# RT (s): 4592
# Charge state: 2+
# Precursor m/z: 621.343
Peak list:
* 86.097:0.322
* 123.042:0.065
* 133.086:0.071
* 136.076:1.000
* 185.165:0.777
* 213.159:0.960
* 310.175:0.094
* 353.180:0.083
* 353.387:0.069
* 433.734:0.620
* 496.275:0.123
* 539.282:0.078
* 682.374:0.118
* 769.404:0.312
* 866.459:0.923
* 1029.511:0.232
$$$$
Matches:
- VLYPSSVSVYK (prob. 99%)
Modified residues: none
Formula: C59H92N12O17
Bonds covered: 6 of 10
Precursor neutral mass: 1240.671 Da
Residues whose order the peaks leave open: V1-L2, S6-V7, S8-V9, Y10-K11
Identified fragments:
ion	m/z
imm(Y)	136.076
b2	213.159
y8	866.459
a2	185.165
y8++	433.734
imm(L/I)	86.097
y7	769.404
y4	496.275
y6	682.374
y2	310.175

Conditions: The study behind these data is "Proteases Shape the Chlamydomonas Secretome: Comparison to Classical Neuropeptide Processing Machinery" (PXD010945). Sample from Chlamydomonas reinhardtii. Sample conditions: material: soluble secretome of mating gametes; extract: SDS-PAGE gel slice, tryptic digest. Proteolysis: trypsin. Measured on Orbitrap Fusion.